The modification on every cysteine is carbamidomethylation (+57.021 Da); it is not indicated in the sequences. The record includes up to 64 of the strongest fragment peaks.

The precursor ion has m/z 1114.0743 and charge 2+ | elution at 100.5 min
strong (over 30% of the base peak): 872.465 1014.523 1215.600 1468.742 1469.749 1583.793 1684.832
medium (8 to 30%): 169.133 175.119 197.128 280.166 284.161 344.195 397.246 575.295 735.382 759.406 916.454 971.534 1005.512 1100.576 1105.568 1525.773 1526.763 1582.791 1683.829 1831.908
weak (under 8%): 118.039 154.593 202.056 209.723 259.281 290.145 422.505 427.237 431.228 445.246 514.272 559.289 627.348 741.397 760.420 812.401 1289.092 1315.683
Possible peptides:
1. LSPVFTGGPGVDEVPSIWVDR (confidence 99%)
Modified residues: none | Molecular formula: C102H155N25O31 | Theoretical neutral mass: 2226.1321 Da | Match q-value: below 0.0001 | Observed mass: 2226.134 Da | Stretches of unproven order: L1-V4, P9-V11, P15-I17, W18-V19
Annotation: int. PV-CO (169.13), y1 (175.12), int. PV (197.13), b3-H2O (280.17), int. SPV (284.16), y2 (290.15), int. PVF (344.20), b4 (397.25), int. SPVF (431.23), int. PVFT (445.25), int. PVFTGG (559.29), y4 (575.30), b6-H2O (627.35), b8-H2O (741.40), b8 (759.41), y7 (872.47), y8 (971.53), y19-NH3++ (1005.51), y9 (1100.58), prec-NH3++ (1105.57), y10 (1215.60), y13 (1468.74), y14 (1525.77), y15 (1582.79), y16 (1683.83)

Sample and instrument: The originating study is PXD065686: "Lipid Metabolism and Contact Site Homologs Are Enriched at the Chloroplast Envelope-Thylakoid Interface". This sample is of Lathyrus oleraceus origin. The sample: material: chloroplast membrane fraction; extract: sucrose gradient membrane fraction, in-gel tryptic digest. Digestion enzyme: trypsin. Instrument used: Orbitrap Eclipse.